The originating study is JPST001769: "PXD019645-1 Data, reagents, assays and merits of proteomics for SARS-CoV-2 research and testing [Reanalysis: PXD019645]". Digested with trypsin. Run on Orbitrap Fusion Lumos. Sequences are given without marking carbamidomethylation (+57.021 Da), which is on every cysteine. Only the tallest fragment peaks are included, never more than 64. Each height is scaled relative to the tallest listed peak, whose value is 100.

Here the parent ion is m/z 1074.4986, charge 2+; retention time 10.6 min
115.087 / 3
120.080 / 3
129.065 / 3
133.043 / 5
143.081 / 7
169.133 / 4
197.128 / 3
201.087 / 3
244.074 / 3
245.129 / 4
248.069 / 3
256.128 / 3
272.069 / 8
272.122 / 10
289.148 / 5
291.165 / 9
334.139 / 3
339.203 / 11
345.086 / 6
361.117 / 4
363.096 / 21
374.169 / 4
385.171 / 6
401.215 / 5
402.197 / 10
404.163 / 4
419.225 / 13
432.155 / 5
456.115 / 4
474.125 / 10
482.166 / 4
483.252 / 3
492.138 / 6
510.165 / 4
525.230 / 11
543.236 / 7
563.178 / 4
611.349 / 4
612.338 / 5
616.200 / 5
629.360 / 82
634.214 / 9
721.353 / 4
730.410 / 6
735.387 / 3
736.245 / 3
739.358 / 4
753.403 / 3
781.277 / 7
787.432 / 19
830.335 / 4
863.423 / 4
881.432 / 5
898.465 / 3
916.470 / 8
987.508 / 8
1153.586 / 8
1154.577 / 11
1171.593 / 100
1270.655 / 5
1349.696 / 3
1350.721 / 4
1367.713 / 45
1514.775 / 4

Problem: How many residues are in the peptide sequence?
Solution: Number of residues: 21.

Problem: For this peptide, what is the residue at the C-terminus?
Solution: K (lysine).

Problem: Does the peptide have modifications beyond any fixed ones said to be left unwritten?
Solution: The answer is no.

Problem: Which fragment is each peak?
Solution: 291.165 (y3); 419.225 (y4); 629.360 (y6); 730.410 (y7); 787.432 (y8); 916.470 (y9); 987.508 (y10); 1171.593 (y12); 1270.655 (y13); 1367.713 (y14); 1514.775 (y15); 143.081 (b2); 272.122 (b3); 432.155 (b4); 634.214 (b6); 781.277 (b7); 401.215 (y4-H2O); 402.197 (y4-NH3); 611.349 (y6-H2O); 612.338 (y6-NH3); 898.465 (y9-H2O); 1153.586 (y12-H2O); 1154.577 (y12-NH3); 1349.696 (y14-H2O); 616.200 (b6-H2O); 115.087 (a2); 169.133 (int(PV-CO)); 197.128 (int(PV)); 201.087 (int(AE)); 245.129 (int(FP)); 248.069 (int(CS)); 256.128 (int(PSA)); 339.203 (int(PIQ)); 345.086 (int(CSD-H2O)); 361.117 (int(AEC)); 363.096 (int(CSD)); 385.171 (int(PSAE)); 483.252 (int(PIQGS)); 492.138 (int(ECSD)); 510.165 (int(CSDF)); 543.236 (int(PSAEGT)); 120.080 (Imm-F); 133.043 (Imm-C(cam))

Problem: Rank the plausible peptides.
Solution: AAECSDFPVPSAEGTPIQGSK
P(correct): 99%

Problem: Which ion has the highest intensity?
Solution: The ion observed at m/z 1171.593 is y12. It represents the last 12 residues (PSAEGTPIQGSK), charge 1+.

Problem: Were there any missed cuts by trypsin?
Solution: None present.